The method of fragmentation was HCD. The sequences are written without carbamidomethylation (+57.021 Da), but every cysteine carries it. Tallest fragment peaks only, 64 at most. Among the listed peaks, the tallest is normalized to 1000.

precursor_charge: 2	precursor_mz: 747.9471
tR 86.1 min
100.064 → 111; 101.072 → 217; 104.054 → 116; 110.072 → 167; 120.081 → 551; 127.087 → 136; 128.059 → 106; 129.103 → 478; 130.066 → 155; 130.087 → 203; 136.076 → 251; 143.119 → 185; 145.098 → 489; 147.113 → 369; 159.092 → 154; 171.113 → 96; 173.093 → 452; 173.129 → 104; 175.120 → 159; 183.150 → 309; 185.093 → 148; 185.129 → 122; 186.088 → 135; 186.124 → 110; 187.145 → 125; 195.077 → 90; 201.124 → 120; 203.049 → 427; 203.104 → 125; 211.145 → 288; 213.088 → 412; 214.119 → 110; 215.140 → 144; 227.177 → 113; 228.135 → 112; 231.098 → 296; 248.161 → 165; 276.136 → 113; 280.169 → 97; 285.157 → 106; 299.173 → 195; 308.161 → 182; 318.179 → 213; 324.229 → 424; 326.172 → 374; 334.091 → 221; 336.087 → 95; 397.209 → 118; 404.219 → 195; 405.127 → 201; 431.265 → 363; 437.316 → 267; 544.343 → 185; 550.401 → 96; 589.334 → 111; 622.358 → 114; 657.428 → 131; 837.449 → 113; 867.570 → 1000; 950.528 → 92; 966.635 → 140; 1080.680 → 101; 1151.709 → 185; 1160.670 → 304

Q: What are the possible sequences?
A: ETIANVPILILGNK
Confidence: very high, 99%

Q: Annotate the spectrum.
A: 147.113: y1; 318.179: y3; 431.265: y4; 544.343: y5; 657.428: y6; 867.570: y8; 966.635: y9; 1080.680: y10; 1151.709: y11; 231.098: b2; 129.103: y1-H2O; 130.087: y1-NH3; 213.088: b2-H2O; 326.172: b3-H2O; 397.209: b4-H2O; 203.104: a2; 285.157: internal-ANV; 299.173: internal-IAN; 324.229: internal-PIL; 437.316: internal-PILI; 550.401: internal-PILIL

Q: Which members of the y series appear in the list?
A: y1, y3, y4, y5, y6, y8, y9, y10 and y11.